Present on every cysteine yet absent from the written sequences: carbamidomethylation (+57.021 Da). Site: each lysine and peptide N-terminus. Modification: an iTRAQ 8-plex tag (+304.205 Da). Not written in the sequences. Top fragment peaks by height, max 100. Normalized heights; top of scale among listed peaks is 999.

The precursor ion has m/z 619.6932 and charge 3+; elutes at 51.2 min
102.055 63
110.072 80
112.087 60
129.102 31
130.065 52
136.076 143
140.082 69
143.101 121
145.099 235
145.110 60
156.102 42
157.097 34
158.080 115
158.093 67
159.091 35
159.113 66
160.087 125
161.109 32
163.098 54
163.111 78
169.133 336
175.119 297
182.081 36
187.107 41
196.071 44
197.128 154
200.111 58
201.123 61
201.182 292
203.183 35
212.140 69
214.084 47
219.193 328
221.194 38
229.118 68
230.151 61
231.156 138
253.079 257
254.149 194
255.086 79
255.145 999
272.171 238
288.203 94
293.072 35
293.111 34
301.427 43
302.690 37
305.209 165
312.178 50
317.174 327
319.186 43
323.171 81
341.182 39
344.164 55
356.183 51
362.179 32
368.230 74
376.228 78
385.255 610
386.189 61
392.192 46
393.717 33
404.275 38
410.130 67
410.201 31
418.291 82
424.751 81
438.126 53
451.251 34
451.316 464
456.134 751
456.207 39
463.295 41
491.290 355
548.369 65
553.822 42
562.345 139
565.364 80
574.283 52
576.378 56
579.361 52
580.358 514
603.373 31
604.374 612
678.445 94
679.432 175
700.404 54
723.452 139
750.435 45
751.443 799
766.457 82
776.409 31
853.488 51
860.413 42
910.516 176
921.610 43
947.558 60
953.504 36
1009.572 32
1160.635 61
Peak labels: 751.443 = b3; 604.374 = b2; 580.358 = y2; 451.316 = y1; 491.290 = b1; 254.149 = int PVG; 910.516 = y6; 679.432 = y3; 305.209 = tag ion; 562.345 = y2-H2O; 723.452 = a3; 766.457 = y4; 102.055 = E immonium; 1160.635 = b8-H2O; 947.558 = b5; 576.378 = a2; 853.488 = y5; 553.822 = y8²⁺; 463.295 = a1; 341.182 = int PVGS; 159.091 = W immonium; 1009.572 = y7
Proposed peptide: WLFPVGSSVEK 99%
Chemical formula: C74[13C]14H137N19[15N]2O22; Theoretical neutral mass: 1856.0657 Da; Share of listed intensity explained: 33%; Bond coverage: 10 of 10; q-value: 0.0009; Order taken from the database: none

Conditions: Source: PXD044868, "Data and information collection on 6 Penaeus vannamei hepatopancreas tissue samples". The origin of the sample is Penaeus vannamei. The sample: material: hepatopancreas; treatment: white spot syndrome virus infection; time: 12 h post infection. Proteins were proteolysed with trypsin. The experiment used Q Exactive HF as its mass spectrometer.